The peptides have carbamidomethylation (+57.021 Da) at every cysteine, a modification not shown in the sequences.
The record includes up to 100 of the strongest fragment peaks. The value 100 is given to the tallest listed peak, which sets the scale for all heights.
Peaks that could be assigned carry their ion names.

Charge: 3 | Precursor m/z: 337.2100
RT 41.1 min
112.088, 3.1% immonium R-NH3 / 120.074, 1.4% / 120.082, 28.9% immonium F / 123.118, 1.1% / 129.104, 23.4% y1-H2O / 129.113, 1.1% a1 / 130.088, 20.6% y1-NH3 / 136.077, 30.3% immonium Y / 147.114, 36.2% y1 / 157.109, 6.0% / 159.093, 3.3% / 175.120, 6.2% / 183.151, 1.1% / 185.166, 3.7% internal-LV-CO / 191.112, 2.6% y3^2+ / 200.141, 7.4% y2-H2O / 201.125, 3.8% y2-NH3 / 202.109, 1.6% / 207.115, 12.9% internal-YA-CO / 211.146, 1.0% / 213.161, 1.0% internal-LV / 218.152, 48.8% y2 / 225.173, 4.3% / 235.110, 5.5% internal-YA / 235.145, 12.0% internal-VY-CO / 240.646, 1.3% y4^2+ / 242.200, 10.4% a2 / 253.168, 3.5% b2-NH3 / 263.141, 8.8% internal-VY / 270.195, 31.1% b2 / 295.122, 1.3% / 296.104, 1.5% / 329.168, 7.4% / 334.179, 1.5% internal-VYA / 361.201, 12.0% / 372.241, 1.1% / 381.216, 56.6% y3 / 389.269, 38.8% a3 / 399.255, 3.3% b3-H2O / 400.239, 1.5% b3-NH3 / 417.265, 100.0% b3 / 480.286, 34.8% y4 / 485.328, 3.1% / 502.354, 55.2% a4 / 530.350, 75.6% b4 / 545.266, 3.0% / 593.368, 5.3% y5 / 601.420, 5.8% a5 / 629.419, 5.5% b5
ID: RLFLVYAK (0.90)
Modified residues: none
Chemical formula: C50H80N12O10
Monoisotopic mass: 1008.6120 Da
Explained intensity: 92%
Source protein: Centrosomal protein of 76 kDa (CEP76, Q8TAP6)
Position in protein: 281-288
Species: Homo sapiens

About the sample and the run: Taxonomy: Homo sapiens. Fragmentation type: HCD.